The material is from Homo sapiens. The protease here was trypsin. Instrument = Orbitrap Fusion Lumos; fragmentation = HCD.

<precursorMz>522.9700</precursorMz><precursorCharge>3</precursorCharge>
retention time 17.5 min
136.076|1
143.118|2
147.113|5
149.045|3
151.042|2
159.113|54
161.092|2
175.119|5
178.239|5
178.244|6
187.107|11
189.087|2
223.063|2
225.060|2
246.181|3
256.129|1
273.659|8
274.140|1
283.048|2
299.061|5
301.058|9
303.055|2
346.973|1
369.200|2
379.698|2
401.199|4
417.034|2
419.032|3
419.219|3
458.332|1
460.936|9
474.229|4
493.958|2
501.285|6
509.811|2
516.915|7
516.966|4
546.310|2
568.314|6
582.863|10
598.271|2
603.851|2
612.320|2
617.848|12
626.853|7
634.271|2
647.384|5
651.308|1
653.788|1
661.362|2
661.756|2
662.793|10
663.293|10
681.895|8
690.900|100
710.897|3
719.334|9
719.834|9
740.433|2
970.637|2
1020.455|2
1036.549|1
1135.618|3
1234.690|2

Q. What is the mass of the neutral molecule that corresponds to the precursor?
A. With 1.00728 as the proton mass, (m/z − 1.00728) × 3 = 1565.888 Da.

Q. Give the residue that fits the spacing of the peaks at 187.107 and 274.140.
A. The two peaks differ by 87.033; this matches serine (S), residue mass 87.032.

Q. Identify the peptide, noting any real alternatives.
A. SVSEGHLKRN[+0.9840]IVVK, 95%

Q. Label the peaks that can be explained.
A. y1 at 147.113; a2 at 159.113; b2 at 187.107; y2 at 246.181; b3-H2O at 256.129; b3 at 274.140; y4 at 458.332; y12+++ at 460.936; y13+++ at 493.958; p-H2O+++ at 516.966; y10++ at 582.863; y11++ at 647.384; b12++ at 661.362; y12-H2O++ at 681.895; y12++ at 690.900; b13++ at 710.897; y13++ at 740.433; y8 at 970.637